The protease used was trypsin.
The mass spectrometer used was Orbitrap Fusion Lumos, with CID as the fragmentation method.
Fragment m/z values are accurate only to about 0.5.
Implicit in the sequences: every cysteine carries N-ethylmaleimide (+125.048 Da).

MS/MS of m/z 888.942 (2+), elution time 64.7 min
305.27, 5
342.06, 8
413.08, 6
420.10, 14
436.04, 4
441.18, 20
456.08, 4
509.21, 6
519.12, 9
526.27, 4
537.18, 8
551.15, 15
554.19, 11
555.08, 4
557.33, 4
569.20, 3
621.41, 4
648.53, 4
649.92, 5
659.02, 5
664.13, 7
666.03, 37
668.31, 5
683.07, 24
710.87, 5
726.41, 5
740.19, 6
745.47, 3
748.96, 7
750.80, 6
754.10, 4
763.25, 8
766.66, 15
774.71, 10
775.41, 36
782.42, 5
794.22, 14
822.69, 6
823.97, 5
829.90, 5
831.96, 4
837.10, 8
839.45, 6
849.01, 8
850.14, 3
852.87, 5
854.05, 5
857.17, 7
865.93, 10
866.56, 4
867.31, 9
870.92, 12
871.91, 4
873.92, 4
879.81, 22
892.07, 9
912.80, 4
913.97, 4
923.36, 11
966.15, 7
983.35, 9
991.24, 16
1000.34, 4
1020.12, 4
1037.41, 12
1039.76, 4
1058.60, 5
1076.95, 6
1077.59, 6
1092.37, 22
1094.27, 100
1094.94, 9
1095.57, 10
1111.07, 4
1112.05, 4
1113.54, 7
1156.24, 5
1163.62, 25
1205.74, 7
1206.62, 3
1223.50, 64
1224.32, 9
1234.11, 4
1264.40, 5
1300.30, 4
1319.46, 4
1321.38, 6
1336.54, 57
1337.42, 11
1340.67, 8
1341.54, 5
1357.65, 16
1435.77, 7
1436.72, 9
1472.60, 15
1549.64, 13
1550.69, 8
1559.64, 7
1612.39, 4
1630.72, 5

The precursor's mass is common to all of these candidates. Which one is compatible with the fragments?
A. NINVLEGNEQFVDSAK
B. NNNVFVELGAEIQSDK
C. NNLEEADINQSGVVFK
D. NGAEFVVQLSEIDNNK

Choice A, NINVLEGNEQFVDSAK. b and y ions matched: 26 for A, 6 for B, 7 for C and 3 for D.

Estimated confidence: confident, 99%
Peak annotations: 420.10 y4; 794.22 y7; 923.36 y8; 1037.41 y9; 1094.27 y10; 1223.50 y11; 1336.54 y12; 1549.64 y14; 775.41 y14++; 831.96 y15++; 342.06 b3; 441.18 b4; 554.19 b5; 740.19 b7; 983.35 b9; 1357.65 b12; 1472.60 b13; 1559.64 b14; 1630.72 b15; 1319.46 y12-NH3; 537.18 b5-NH3; 413.08 a4; 526.27 a5; 519.12 y5 or y9++; 879.81 precursor-H2O++; 555.08 b5 isotope; 1224.32 y11 isotope; 1337.42 y12 isotope; 1550.69 y14 isotope